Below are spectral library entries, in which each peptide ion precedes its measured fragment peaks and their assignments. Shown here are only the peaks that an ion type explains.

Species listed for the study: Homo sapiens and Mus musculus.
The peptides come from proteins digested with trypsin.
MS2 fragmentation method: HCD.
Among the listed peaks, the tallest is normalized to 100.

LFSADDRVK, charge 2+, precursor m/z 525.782
m=120.081 i=50 [immonium F]
m=129.102 i=5 [y1-H2O]
m=130.086 i=3 [y1-NH3]
m=131.081 i=3 [int. SA-CO]
m=147.112 i=5 [y1]
m=159.076 i=2 [int. SA]
m=207.112 i=4 [int. FS-CO]
m=217.098 i=1 [int. FS-H2O]
m=233.164 i=55 [a2]
m=235.107 i=3 [int. FS]
m=261.159 i=13 [b2]
m=330.181 i=2 [b3-H2O]
m=348.191 i=3 [b3]
m=352.189 i=1 [y6++]
m=386.700 i=3 [y7-H2O++]
m=395.706 i=10 [y7++]
m=402.282 i=6 [y3]
m=460.234 i=4 [y8-H2O++]
m=469.240 i=13 [y8++]
m=516.778 i=3 [precursor-H2O++]
m=517.309 i=14 [y4]
m=614.321 i=1 [y5-H2O]
m=632.335 i=10 [y5]
m=685.359 i=1 [y6-H2O]
m=703.373 i=16 [y6]
m=772.395 i=8 [y7-H2O]
m=773.383 i=4 [y7-NH3]
m=790.404 i=100 [y7]
m=919.458 i=4 [y8-H2O]
m=920.448 i=1 [y8-NH3]
m=937.473 i=23 [y8]
Match probability: 99%

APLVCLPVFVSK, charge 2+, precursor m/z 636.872
m=120.081 i=100 [immonium F]
m=129.102 i=41 [y1-H2O]
m=130.086 i=21 [y1-NH3]
m=141.103 i=24 [a2]
m=147.112 i=43 [y1]
m=169.097 i=36 [b2]
m=234.145 i=8 [y2]
m=282.181 i=17 [b3]
m=310.211 i=9 [int. PLV]
m=413.219 i=7 [int. PLVC]
m=480.279 i=7 [y4]
m=676.408 i=29 [y6]
m=789.489 i=7 [y7]
m=892.497 i=48 [y8]
m=991.566 i=43 [y9]
m=1104.648 i=21 [y10]
Match probability: 99%

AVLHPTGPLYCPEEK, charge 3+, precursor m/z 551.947
m=110.071 i=40 [immonium H]
m=129.102 i=36 [y1-H2O]
m=130.086 i=23 [y1-NH3]
m=136.076 i=75 [immonium Y]
m=143.117 i=33 [a2]
m=147.113 i=38 [y1]
m=171.113 i=18 [b2]
m=199.107 i=8 [int. PT]
m=227.103 i=13 [int. PE]
m=239.084 i=9 [int. YC-CO]
m=251.150 i=15 [int. LH]
m=251.629 i=7 [y4++]
m=258.144 i=11 [y2-H2O]
m=267.081 i=7 [int. YC]
m=276.156 i=18 [y2]
m=356.146 i=14 [int. PEE]
m=393.260 i=10 [a4]
m=421.260 i=21 [b4]
m=484.236 i=7 [y4-H2O]
m=502.250 i=71 [y4]
m=605.254 i=38 [y5]
m=658.365 i=11 [b7-H2O]
m=676.377 i=100 [b7]
m=768.322 i=64 [y6]
m=858.520 i=9 [a9]
m=881.413 i=14 [y7]
m=886.516 i=38 [b9]
m=1233.574 i=15 [y11]
Match probability: 99%

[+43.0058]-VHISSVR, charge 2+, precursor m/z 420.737
m=110.071 i=65 [immonium H]
m=112.087 i=2 [immonium R-NH3]
m=115.087 i=9 [a1]
m=143.081 i=2 [b1]
m=158.092 i=4 [y1-NH3]
m=175.119 i=18 [y1]
m=183.112 i=4 [int. IS-H2O]
m=187.108 i=2 [int. SV]
m=201.124 i=2 [int. IS]
m=223.155 i=17 [int. HI-CO]
m=251.150 i=10 [int. HI]
m=252.146 i=3 [a2]
m=257.161 i=2 [y2-NH3]
m=280.140 i=30 [b2]
m=340.697 i=3 [y6-H2O++]
m=344.193 i=2 [y3-NH3]
m=349.701 i=94 [y6++]
m=361.220 i=3 [y3]
m=393.224 i=3 [b3]
m=412.224 i=11 [precursor-NH3++]
m=431.225 i=3 [y4-NH3]
m=448.251 i=69 [y4]
m=543.325 i=3 [y5-H2O]
m=544.307 i=2 [y5-NH3]
m=561.335 i=100 [y5]
m=698.394 i=10 [y6]
Match probability: 85%